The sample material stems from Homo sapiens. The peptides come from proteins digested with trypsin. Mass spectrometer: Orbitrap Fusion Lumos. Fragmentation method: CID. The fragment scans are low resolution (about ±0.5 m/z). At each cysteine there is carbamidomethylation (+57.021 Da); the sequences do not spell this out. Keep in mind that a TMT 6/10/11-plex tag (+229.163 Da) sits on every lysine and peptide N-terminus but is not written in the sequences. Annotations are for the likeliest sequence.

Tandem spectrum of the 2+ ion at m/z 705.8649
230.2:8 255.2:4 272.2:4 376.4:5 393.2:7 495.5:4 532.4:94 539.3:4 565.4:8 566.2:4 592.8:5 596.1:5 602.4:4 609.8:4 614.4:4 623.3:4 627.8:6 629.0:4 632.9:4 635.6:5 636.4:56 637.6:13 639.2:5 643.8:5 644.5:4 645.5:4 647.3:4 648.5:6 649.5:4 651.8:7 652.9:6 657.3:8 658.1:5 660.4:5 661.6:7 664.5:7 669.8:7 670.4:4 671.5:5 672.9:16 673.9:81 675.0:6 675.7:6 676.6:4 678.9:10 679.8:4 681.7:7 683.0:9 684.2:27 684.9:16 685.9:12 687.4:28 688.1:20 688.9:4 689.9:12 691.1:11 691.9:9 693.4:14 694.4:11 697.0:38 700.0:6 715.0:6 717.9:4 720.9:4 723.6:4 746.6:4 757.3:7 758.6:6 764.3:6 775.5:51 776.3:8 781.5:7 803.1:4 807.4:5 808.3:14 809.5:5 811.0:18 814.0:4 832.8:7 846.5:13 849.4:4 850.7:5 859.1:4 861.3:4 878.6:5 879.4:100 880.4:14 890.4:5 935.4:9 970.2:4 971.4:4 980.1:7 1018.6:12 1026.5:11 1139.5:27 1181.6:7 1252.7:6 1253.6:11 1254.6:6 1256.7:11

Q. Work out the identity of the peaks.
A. 255.2 is y2-NH3 | 272.2 is y2 | 393.2 is b1 | 532.4 is y4 | 636.4 is b3 | 647.3 is y5 | 697.0 is prec-H2O++ | 764.3 is b4 | 775.5 is y6 | 776.3 is y6 M+1 | 879.4 is b5 | 880.4 is b5 M+1 | 1018.6 is y8 | 1026.5 is b6 | 1139.5 is b7

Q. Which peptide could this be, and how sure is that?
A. YQDQDFLPR, 99%

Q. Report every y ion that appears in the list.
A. y2, y4, y5, y6 and y8.